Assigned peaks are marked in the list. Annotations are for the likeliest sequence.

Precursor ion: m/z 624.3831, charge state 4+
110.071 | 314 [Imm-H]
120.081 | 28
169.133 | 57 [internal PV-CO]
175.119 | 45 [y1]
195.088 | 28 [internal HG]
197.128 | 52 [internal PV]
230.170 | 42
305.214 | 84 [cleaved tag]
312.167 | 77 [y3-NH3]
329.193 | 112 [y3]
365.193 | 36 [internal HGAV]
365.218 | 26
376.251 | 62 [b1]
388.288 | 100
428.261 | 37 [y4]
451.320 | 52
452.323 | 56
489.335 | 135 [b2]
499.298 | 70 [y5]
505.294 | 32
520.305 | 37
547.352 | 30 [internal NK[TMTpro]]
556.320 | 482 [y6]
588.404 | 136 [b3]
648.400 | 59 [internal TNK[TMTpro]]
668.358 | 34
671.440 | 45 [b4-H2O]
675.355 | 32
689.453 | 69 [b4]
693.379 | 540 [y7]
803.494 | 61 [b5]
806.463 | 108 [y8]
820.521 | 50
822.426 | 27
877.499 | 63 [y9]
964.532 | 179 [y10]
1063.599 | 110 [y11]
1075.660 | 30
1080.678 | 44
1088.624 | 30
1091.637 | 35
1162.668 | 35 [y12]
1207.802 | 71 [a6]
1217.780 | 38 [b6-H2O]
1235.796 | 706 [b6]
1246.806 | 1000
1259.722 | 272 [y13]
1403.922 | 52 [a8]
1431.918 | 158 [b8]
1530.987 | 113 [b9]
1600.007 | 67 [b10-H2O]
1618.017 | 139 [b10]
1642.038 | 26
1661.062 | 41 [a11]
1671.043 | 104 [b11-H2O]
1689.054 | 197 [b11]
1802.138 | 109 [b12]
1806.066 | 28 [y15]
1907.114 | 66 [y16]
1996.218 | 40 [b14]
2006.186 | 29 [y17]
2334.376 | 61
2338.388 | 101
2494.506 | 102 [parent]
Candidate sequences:
1. [TMTpro]-ALVTNK[TMTpro]PVVSALHGAVPGR [almost certain]
Mods: a TMTpro tag on the N-terminus and a TMTpro tag on K6
Elemental formula: C100[13C]14H194N28[15N]4O29
Theoretical neutral mass: 2493.5041 Da
Mass error: -0.3 ppm
Matched intensity: 74%
Source protein: Glutamate receptor (Grin2b, A6IMH0)
Position in protein: 1421-1439
Neutral mass: 2493.503 Da
Residues whose order the peaks leave open: P17-G18

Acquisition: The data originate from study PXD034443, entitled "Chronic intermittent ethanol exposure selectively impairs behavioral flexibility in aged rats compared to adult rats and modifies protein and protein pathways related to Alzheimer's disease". This one is from Rattus norvegicus. Sample conditions: material: hippocampus; time: young adult (8 weeks old at start); tmt mix: ethanol gavage and water gavage rats; fraction: 23. Digested with trypsin. Analysis was carried out on Q Exactive HF.